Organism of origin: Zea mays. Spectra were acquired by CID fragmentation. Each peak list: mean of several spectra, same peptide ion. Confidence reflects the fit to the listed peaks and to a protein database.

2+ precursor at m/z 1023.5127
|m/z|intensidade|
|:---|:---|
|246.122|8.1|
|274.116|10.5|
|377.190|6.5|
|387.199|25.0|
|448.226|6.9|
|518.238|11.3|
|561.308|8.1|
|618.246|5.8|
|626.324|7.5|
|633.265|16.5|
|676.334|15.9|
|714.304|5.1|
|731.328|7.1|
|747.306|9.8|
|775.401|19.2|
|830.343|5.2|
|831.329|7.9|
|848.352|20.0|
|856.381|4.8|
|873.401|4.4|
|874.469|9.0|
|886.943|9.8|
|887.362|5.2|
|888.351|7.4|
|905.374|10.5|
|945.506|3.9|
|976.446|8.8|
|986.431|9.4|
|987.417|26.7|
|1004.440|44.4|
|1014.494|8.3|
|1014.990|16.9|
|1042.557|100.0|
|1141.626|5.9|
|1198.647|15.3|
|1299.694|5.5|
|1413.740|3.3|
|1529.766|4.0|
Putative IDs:
- C[+57.0215]ILMDNTGVPAVVDLAAMR (prob. 99%)
Molecular formula: C86H148N24O27S3 | Calculated mass: 2045.0108 Da | Matched intensity: 92%
Identified fragments:
* 377.190 = y_3
* 448.226 = y_4
* 561.308 = y_5
* 676.334 = y_6
* 775.401 = y_7
* 874.469 = y_8
* 945.506 = y_9
* 1042.557 = y_10
* 1141.626 = y_11
* 1198.647 = y_12
* 1299.694 = y_13
* 1413.740 = y_14
* 886.943 = y_17++
* 274.116 = b_2
* 387.199 = b_3
* 518.238 = b_4
* 633.265 = b_5
* 747.306 = b_6
* 848.352 = b_7
* 905.374 = b_8
* 1004.440 = b_9
* 830.343 = b_7-H2O
* 831.329 = b_7-NH3
* 887.362 = b_8-H2O
* 888.351 = b_8-NH3
* 986.431 = b_9-H2O
* 987.417 = b_9-NH3
* 246.122 = a_2
* 976.446 = a_9
* 1014.494 = precursor-H2O++
* 1014.990 = precursor-NH3++